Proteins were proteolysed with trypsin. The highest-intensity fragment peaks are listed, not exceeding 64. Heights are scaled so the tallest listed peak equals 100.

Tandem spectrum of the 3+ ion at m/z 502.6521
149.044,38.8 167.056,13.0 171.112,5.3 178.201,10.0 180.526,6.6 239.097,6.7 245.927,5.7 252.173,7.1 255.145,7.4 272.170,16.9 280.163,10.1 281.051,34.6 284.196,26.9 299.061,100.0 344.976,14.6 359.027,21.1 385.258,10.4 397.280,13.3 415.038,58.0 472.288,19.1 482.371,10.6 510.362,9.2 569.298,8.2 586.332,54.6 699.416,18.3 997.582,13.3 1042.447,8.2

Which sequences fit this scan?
{"LGILLPSLLNSLPR": 0.99}

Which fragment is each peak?
586.332 (y5), 284.196 (b3), 472.288 (y4), 699.416 (y6), 272.170 (y2), 397.280 (b4), 482.371 (a5), 385.258 (y3), 510.362 (b5), 569.298 (y5-NH3), 255.145 (y2-NH3), 171.112 (b2)

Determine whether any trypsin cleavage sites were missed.
None present.